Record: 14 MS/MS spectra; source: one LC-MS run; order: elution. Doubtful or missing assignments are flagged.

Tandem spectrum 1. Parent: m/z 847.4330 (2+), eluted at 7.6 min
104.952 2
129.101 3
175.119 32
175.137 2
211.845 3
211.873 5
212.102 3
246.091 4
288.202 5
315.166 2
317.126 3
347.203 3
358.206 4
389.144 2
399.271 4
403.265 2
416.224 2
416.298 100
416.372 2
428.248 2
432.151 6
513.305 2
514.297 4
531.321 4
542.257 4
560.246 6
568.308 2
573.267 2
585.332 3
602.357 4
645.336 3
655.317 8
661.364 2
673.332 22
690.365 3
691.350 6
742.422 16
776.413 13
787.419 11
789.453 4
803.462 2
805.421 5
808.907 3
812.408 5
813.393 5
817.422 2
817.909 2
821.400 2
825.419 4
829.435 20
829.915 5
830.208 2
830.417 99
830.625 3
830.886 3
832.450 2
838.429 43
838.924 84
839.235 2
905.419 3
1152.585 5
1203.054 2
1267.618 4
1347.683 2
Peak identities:
y1: 175.119
y3: 347.203
y6: 661.364
y7: 789.453
y10: 1152.585
y11: 1267.618
b8: 905.419
b12: 1347.683
p-18^2: 838.429
p-17^2: 838.924
int. EKG: 315.166
Top candidate: QAARDAYEKGKETAR
Certainty: 90%
Theoretical neutral mass: 1692.8543 Da
Protein: Late embryogenesis abundant protein (Amuc_0882, B2UQI0)

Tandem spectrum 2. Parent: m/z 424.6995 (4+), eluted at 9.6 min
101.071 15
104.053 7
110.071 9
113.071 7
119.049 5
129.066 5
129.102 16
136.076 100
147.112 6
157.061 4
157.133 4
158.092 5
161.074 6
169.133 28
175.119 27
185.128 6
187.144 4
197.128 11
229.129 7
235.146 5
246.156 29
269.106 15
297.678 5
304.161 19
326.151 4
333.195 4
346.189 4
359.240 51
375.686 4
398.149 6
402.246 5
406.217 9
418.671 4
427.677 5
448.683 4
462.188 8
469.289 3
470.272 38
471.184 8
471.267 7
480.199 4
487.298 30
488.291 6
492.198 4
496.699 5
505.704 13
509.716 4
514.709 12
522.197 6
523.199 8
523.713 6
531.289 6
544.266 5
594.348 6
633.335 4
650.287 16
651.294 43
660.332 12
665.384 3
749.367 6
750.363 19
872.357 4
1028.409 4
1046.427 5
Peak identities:
y1: 175.119
y2: 246.156
y3: 359.240
y4: 487.298
b2: 269.106
b3: 398.149
b8: 872.357
b9^2: 480.199
b10: 1046.427
b10^2: 523.713
y1-17: 158.092
y2-17: 229.129
y4-18: 469.289
y4-17: 470.272
y5-17: 633.335
b8-18^2: 427.677
b10-18: 1028.409
b10-18^2: 514.709
int. IA-28: 157.133
int. IA: 185.128
imm Q: 101.071
imm M: 104.053
imm H: 110.071
imm Y: 136.076
Top candidate: MHEKDSGSSSYQIAR
Certainty: 99%
Theoretical neutral mass: 1694.7682 Da
Protein: Small ribosomal subunit protein uS15 (rpsO, B2UNB0)

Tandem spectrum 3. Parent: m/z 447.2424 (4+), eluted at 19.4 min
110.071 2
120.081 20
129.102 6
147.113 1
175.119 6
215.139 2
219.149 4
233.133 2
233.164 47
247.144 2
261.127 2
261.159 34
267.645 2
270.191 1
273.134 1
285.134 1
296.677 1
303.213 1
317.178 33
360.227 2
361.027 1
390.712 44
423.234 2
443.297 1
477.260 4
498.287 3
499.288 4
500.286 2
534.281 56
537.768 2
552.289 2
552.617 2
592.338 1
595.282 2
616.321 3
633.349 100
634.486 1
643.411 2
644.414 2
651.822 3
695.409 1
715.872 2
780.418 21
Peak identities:
y1: 175.119
y7^2: 423.234
y9^2: 537.768
y10^2: 595.282
y11^2: 651.822
y12^2: 715.872
a2: 215.139
Top candidate: LEIKLDNDQRDAVTR
Certainty: 90%
Theoretical neutral mass: 1784.9381 Da
Protein: Non-specific serine/threonine protein kinase (Amuc_1769, B2UMN1)

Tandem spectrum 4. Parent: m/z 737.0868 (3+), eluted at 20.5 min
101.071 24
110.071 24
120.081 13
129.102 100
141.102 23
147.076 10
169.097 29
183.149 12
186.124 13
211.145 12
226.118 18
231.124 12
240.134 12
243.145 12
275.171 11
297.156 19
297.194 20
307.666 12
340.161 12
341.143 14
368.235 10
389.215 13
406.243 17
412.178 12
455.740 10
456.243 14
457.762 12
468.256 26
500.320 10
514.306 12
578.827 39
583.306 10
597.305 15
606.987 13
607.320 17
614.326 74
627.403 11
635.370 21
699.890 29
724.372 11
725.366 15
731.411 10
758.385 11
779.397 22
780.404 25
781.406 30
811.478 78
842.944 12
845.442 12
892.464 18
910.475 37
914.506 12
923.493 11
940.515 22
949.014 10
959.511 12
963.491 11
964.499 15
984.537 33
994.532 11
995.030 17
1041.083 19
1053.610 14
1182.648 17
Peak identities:
y7: 811.478
y7^2: 406.243
y8: 940.515
y9: 1053.610
y10: 1182.648
y14^2: 842.944
y16^2: 949.014
y17^2: 984.537
y18^2: 1041.083
b8^2: 457.762
b9^2: 514.306
b10^2: 578.827
b11^2: 635.370
b12^2: 699.890
y1-18: 129.102
y2-18: 243.145
y8-17: 923.493
p-17^3: 731.411
imm H: 110.071
Top candidate: KLALVHDHIEIEPSPIRNK
Certainty: 99%
Theoretical neutral mass: 2208.2379 Da
Protein: DNA-directed RNA polymerase subunit beta (rpoB, B2UQY2)

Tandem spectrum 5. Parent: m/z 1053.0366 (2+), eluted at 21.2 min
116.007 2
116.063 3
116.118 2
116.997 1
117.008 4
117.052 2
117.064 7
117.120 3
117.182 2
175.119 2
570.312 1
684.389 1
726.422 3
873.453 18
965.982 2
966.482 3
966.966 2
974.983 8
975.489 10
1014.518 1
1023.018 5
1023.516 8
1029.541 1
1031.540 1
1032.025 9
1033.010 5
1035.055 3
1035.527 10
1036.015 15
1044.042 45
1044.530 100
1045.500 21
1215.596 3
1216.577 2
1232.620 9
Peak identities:
y1: 175.119
y9: 873.453
y17^2: 974.983
b4: 570.312
b5: 726.422
b9: 1232.620
b17^2: 965.982
y17-17^2: 966.482
b9-17: 1215.596
p-18^2: 1044.042
p-17^2: 1044.530
y17^2 iso1: 975.489
Top candidate: RLWNREYVDGNGGNISVR
Certainty: 90%
Theoretical neutral mass: 2104.0562 Da
Protein: Class II aldolase/adducin family protein (Amuc_1829, B2UN36)

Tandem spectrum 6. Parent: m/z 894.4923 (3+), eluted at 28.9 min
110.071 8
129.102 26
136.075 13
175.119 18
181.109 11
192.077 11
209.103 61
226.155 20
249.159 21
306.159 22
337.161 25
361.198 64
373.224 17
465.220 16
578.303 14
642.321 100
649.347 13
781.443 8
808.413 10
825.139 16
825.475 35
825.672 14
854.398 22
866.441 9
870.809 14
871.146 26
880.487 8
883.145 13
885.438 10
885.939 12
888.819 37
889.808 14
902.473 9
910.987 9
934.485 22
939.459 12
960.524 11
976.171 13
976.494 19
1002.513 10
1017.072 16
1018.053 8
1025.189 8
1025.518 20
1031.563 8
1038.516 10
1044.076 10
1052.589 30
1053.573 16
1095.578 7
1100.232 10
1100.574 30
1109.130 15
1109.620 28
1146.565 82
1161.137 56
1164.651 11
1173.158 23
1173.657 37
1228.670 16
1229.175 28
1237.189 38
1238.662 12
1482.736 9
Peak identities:
y1: 175.119
y2: 361.198
y13^2: 781.443
y15^2: 910.987
y16^2: 960.524
y17^2: 1017.072
y18^2: 1052.589
y19^2: 1109.130
y20^2: 1173.158
y21^2: 1237.189
y22^3: 870.809
b2: 209.103
b3: 337.161
b4: 465.220
b5: 578.303
b6: 649.347
b21^2: 1161.137
y15-17^2: 902.473
y18-17^2: 1044.076
y20-17^2: 1164.651
y21-17^2: 1228.670
a2: 181.109
p-17^3: 888.819
imm H: 110.071
y22^3 iso1: 871.146
y20^2 iso1: 1173.657
y21-17^2 iso1: 1229.175
Top candidate: AHQQLALVQMPQGRPVRIPAEWR
Certainty: 85%
Could also be: AHQQLALVRMPQGRPARIPAEWR 5%
Another sequence also explains some of the peaks.
Theoretical neutral mass: 2680.4496 Da
Protein: Thioesterase superfamily protein (Amuc_0568, B2UPC8)
Looks chimeric with: GALREDPDVIMVGEMR (2+), giving y2 306.159, b6 642.321, b8 854.398, y8 934.485, y10 1146.565, b14 1482.736

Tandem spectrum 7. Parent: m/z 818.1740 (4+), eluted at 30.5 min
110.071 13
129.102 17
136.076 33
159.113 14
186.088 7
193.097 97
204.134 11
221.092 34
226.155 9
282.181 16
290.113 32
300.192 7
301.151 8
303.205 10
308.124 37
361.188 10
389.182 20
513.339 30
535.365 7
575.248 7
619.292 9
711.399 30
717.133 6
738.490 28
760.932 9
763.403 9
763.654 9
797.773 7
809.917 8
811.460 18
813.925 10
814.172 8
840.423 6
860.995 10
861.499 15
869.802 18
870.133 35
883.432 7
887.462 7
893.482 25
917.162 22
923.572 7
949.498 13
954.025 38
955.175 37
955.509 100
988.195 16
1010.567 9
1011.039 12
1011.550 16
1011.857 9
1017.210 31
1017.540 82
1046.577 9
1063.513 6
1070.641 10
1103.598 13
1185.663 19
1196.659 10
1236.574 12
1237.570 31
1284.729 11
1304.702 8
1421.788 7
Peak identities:
y2: 204.134
y3: 303.205
y5: 513.339
y7: 738.490
y9: 923.572
y10: 1070.641
y11: 1185.663
y12: 1284.729
y13: 1421.788
y13^2: 711.399
y14^2: 760.932
y15^2: 811.460
y16^2: 860.995
y18^2: 954.025
y19^2: 1010.567
y21^2: 1103.598
y23^3: 797.773
y25^3: 869.802
y26^3: 893.482
y27^3: 917.162
y28^3: 955.175
y29^3: 988.195
y30^3: 1017.210
b2: 221.092
b3: 308.124
y1-18: 129.102
b3-18: 290.113
b4-18: 389.182
b6-17: 575.248
a2: 193.097
p-17^4: 813.925
int. NA: 186.088
int. PK: 226.155
int. VTV-18: 282.181
int. VTV: 300.192
int. SVN: 301.151
int. PKPIV: 535.365
imm H: 110.071
imm Y: 136.076
p-17^4 iso1: 814.172
y16^2 iso1: 861.499
y25^3 iso1: 870.133
y28^3 iso1: 955.509
y30^3 iso1: 1017.540
Top candidate: GYSVNAASEGKDALGEVTVHVDFGQPKPIVGK
Certainty: 99%
Theoretical neutral mass: 3268.6728 Da
Protein: 2-isopropylmalate synthase (leuA, B2ULC1)

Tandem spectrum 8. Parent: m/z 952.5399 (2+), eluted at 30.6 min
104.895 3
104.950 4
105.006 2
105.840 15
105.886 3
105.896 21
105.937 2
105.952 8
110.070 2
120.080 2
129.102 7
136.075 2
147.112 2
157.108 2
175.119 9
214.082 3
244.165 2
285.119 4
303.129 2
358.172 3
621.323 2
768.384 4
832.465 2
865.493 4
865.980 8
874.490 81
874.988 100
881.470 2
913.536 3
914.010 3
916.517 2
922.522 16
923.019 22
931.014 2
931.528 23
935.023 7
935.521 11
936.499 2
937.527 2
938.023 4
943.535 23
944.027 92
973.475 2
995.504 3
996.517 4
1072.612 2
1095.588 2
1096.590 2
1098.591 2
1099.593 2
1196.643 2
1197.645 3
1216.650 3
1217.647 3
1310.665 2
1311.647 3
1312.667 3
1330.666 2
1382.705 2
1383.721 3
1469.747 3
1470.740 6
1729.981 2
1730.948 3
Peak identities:
y1: 175.119
y8: 832.465
y16^2: 874.490
b8: 916.517
b9: 1072.612
b16: 1729.981
b16^2: 865.493
y1-18: 157.108
y16-17: 1730.948
y16-17^2: 865.980
p-18^2: 943.535
p-17^2: 944.027
imm F: 120.080
imm Y: 136.075
y16^2 iso1: 874.988
Top candidate: RIGYPVMVRPSFVLGGR
Certainty: 90%
Theoretical neutral mass: 1903.0614 Da

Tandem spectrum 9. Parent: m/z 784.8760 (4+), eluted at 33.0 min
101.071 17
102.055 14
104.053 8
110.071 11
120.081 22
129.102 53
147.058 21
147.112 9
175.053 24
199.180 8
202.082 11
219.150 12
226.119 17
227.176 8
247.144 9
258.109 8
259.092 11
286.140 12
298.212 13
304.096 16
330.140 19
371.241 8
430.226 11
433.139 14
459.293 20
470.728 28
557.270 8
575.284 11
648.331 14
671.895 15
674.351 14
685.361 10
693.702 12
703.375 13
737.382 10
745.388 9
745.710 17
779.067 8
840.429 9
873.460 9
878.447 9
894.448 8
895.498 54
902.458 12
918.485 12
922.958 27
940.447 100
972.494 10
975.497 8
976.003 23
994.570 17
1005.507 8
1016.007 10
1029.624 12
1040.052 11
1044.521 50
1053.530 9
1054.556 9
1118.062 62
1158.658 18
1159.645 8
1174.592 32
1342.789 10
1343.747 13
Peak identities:
y8: 940.447
y8^2: 470.728
y9: 1053.530
y15^2: 894.448
y16^2: 922.958
y17^2: 972.494
y18^2: 1016.007
y19^2: 1044.521
y20^2: 1118.062
y20^3: 745.710
y21^2: 1174.592
y24^3: 878.447
b2: 175.053
b3: 304.096
b4: 433.139
a2: 147.058
int. QP: 226.119
int. EQ: 258.109
int. EE: 259.092
int. DAV: 286.140
imm Q: 101.071
imm E: 102.055
imm H: 110.071
imm F: 120.081
Top candidate: ACEEADAVLFGSVGGPKWEHLPANEQPER
Certainty: 90%
Theoretical neutral mass: 3135.4720 Da
Protein: 3-isopropylmalate dehydrogenase (leuB, B2UQ84)
Looks chimeric with: IIAIEFVVQGKPVR (2+), giving b2 227.176, b3 298.212, y3 371.241, y9 1029.624, y10 1158.658, y12 1342.789

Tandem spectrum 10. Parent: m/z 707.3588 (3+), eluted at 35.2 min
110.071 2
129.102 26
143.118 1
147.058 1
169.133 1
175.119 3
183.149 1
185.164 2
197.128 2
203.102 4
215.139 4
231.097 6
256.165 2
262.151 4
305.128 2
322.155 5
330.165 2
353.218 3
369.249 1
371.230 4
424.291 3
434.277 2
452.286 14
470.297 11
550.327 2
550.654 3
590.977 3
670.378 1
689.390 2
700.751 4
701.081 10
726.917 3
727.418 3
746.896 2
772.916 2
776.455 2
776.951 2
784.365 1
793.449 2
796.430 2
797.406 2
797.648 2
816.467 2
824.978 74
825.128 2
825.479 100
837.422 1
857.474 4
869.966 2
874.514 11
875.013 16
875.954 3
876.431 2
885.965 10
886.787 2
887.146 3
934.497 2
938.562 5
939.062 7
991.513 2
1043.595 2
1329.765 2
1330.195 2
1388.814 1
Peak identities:
y1: 175.119
y6: 793.449
y8: 1043.595
y12^2: 772.916
y13^2: 837.422
y14^2: 885.965
y14^3: 590.977
a2: 322.155
imm H: 110.071
Top candidate: WYPELEQMHLIDYKVR
Certainty: 90%
Theoretical neutral mass: 2119.0561 Da
Protein: Citramalate synthase (Amuc_2039, B2UP78)

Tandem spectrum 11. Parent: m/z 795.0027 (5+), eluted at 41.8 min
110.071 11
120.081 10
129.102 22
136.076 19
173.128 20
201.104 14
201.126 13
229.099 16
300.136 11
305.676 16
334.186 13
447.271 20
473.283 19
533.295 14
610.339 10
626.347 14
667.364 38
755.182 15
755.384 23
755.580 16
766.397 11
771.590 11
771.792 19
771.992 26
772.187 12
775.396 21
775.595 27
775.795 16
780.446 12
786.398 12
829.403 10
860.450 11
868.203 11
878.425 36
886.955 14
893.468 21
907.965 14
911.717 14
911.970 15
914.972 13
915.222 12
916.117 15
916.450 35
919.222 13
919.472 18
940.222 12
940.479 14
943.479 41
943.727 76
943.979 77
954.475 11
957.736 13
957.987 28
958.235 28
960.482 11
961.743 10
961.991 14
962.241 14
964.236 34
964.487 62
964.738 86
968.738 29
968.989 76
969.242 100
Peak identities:
y4: 473.283
y5: 610.339
y5^2: 305.676
y6: 667.364
y6^2: 334.186
y7: 780.446
y8^2: 447.271
y10^2: 533.295
y12^2: 626.347
y27^3: 943.479
imm H: 110.071
imm Y: 136.076
Top candidate: IAGSCIERVLTSDTVPMAYGPKVDCISVGDLLGHAVQR
Certainty: 60%

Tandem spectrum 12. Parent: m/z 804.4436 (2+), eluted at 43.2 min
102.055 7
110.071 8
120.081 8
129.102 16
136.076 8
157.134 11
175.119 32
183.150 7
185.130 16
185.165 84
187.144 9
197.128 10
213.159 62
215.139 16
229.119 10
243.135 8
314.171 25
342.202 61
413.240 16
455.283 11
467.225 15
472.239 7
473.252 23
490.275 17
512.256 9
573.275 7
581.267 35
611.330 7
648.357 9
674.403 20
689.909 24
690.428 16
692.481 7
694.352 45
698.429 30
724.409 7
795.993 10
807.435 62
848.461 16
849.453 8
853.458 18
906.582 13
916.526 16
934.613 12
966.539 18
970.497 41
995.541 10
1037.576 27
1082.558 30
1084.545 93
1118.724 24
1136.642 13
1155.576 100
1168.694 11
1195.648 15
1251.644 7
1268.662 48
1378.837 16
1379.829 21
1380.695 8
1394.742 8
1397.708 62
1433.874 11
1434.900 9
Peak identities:
y1: 175.119
y4: 512.256
y5: 611.330
y6: 724.409
y7: 853.458
y8: 966.539
y9: 1037.576
y10: 1136.642
b2: 215.139
b5: 472.239
b2-18: 197.128
a2: 187.144
imm E: 102.055
imm H: 110.071
Top candidate: LTAGEVALELVEHAR
Certainty: 90%
Theoretical neutral mass: 1606.8679 Da
Protein: PfkB domain protein (Amuc_0075, B2ULD1)
Looks chimeric with: LVELANYLLNREY (2+), giving b2 213.159, b3 342.202, b4 455.283, y3 467.225, y4 581.267, y5 694.352, y6 807.435, y7 970.497, y8 1084.545, y9 1155.576, y10 1268.662, y11 1397.708

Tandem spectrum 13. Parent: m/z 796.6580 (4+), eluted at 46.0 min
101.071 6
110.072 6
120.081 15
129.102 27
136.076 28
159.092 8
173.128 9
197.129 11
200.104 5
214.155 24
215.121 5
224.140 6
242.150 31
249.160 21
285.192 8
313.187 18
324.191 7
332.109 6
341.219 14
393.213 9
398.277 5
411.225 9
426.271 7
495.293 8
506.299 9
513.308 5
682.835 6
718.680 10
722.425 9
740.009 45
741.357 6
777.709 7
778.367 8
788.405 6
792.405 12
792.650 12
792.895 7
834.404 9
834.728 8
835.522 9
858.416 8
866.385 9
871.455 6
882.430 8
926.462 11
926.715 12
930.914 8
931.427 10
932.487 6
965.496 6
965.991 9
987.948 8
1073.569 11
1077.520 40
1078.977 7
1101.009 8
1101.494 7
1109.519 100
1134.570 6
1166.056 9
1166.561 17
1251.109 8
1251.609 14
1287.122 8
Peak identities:
y12^2: 682.835
y15^2: 866.385
y16^2: 930.914
y19^2: 1109.519
y19^3: 740.009
y20^2: 1166.056
y20^3: 777.709
y22^2: 1251.109
y22^3: 834.404
b2: 242.150
b3: 341.219
y19-64^2: 1077.520
y19-17^2: 1101.009
b2-18: 224.140
b3-17: 324.191
b4-17: 411.225
b8-18: 722.425
a1: 101.071
a2: 214.155
p-17^4: 792.405
int. AAG: 200.104
int. IAAG: 313.187
imm H: 110.072
imm F: 120.081
p-17^4 iso1: 792.650
p-17^4 iso2: 792.895
y20^2 iso1: 1166.561
y22^2 iso1: 1251.609
Top candidate: QLVSIAAGLIPFLEHDDANRALM(ox)GSNMQR
Certainty: 60%
Could also be: QLVSIAAGLIPFLEHDDANRALMGSNM(ox)QR 30%
Positional isomers that this scan does not fully resolve.
Protein: DNA-directed RNA polymerase subunit beta (rpoB, B2UQY2)

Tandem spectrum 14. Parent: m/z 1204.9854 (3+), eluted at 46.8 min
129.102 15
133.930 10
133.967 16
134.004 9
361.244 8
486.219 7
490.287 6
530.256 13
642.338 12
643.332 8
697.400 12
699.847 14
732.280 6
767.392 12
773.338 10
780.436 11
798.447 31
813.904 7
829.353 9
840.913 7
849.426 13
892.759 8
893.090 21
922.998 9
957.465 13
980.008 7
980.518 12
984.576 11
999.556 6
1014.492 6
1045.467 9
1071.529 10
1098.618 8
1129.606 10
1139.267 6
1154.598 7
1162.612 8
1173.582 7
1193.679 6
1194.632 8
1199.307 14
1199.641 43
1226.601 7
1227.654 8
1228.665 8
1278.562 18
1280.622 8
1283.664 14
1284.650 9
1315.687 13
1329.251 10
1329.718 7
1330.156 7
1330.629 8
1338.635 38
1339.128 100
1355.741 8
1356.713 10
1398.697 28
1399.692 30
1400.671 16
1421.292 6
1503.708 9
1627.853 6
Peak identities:
y3: 361.244
y4: 490.287
y9: 984.576
y10: 1098.618
y11: 1227.654
y12: 1355.741
b6: 530.256
b8: 773.338
b10: 957.465
b13^2: 643.332
b19^2: 980.008
b21^2: 1129.606
y1-18: 129.102
p-17^3: 1199.307
b19^2 iso1: 980.518
p-17^3 iso1: 1199.641
y11 iso1: 1228.665
Top candidate: KAASGDQDALSQLAFIKVDWLKENPANVIETLK
Certainty: 90%
Theoretical neutral mass: 3611.9199 Da
Protein: Sel1 domain protein repeat-containing protein (Amuc_2163, B2UPU2)

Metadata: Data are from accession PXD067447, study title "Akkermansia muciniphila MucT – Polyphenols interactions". Taxon: Akkermansia muciniphila ATCC BAA-835. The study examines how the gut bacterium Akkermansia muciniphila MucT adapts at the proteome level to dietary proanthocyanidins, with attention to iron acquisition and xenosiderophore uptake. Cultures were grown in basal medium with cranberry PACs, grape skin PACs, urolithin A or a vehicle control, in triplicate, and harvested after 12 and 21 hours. Cell pellets lysed by sonication in Tris buffer, proteins reduced, alkylated and trypsin digested; peptides analysed by nanoLC-MS/MS on an nLC1000 with an Orbitrap Exploris 480. Sample conditions: strain: MucT (ATCC BAA-835); material: cells; medium: basal medium; treatment: vehicle control; time: 21 h. Digestion was done with trypsin. The measurements used Orbitrap Exploris 480 as the mass spectrometer and HCD for fragmentation.